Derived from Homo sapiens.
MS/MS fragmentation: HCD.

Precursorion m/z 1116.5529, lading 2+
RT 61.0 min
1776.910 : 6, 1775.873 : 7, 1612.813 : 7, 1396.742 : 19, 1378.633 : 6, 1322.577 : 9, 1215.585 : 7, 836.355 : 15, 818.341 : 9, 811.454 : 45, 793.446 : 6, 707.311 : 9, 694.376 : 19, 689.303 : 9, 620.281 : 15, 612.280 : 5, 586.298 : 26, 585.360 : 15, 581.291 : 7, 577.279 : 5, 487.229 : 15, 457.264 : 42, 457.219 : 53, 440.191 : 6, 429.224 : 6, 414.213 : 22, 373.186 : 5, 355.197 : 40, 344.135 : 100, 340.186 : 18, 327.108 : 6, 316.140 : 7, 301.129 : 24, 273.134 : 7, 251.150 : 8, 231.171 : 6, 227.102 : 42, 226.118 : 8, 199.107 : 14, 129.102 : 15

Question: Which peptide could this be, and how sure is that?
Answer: [+43.0058]-YHLYSEPQFNVPEKPELV
Reliability: confident
Runners-up: -

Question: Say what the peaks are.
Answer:
b2: 344.135
b3: 457.219
y7: 811.454
internal-EP: 227.102
y4: 457.264
internal-PEK: 355.197
internal-PQFNV: 586.298
internal-HLY: 414.213
internal-PEKPEL: 694.376
y12: 1396.742
internal-PEL: 340.186
b6: 836.355
b4: 620.281
y5: 585.360
internal-PQFN: 487.229
internal-EP-CO: 199.107
b5: 707.311
b6-H2O: 818.341
b10: 1322.577
b5-H2O: 689.303
internal-HL: 251.150
internal-PQ: 226.118
y14: 1612.813
internal-PEKPE: 581.291
a2: 316.140
y7-H2O: 793.446
y2: 231.171
a3: 429.224
internal-PQF: 373.186

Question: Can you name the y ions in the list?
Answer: y2, y4, y5, y7, y12 and y14.

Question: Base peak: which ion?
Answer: The m/z 344.135 peak is b2, meaning the first 2 residues (YH), charge 1+.

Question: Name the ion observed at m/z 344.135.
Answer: m/z: 344.135 | Ion: b2 | Description: the first 2 residues (YH), charge 1+

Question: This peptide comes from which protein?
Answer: Pantetheine hydrolase VNN2 (VNN2, O95498), residues 180 to 197.